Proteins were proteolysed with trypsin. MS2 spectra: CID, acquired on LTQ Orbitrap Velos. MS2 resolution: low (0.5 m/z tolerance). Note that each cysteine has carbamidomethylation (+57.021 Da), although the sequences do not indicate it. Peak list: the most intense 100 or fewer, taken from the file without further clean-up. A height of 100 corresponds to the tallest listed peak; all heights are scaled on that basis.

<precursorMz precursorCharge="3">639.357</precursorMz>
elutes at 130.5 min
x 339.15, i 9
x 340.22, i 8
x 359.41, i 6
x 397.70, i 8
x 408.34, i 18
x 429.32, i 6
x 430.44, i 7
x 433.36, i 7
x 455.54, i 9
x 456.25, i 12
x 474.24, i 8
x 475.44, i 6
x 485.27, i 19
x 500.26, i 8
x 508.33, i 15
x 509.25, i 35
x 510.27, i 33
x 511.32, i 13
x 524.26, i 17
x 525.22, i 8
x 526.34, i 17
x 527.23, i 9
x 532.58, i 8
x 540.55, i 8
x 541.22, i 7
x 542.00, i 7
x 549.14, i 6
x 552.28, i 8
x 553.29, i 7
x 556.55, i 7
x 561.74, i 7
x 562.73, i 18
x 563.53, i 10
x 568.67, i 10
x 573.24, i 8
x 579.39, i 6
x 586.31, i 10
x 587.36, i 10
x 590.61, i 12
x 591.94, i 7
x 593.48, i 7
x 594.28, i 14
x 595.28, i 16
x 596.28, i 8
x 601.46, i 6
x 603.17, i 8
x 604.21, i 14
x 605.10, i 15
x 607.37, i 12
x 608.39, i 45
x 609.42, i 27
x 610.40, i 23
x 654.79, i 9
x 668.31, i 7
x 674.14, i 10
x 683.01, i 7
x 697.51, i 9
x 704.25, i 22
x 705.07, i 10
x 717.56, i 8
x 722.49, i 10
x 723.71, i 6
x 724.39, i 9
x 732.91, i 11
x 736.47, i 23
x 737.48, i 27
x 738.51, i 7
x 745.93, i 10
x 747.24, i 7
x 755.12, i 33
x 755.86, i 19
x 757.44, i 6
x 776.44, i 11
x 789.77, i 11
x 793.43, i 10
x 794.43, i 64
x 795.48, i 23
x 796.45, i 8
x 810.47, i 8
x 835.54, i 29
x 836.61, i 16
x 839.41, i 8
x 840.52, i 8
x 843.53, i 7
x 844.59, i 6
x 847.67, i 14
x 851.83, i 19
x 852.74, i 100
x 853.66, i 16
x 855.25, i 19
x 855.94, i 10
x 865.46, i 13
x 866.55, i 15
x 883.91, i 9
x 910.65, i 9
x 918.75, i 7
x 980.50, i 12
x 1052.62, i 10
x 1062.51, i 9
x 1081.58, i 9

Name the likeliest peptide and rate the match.
VLPLEALVTDAGEVTEAGK(+4) - 0.99

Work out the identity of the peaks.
{"397.70": "y_8++", "408.34": "y_4", "433.36": "y_9++", "509.25": "y_5", "526.34": "b_10++", "541.22": "y_11++", "552.28": "b_5", "608.39": "y_6", "683.01": "y_14++", "736.47": "b_7", "737.48": "y_7", "738.51": "y_7 isotope", "755.12": "b_15++", "776.44": "y_8-H2O", "794.43": "y_8", "795.48": "y_8 isotope", "835.54": "b_8", "836.61": "b_8 isotope", "852.74": "y_17++", "855.25": "b_17++", "865.46": "y_9", "980.50": "y_10", "1081.58": "y_11"}

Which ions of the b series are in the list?
b5, b7, b8, b10, b15 and b17.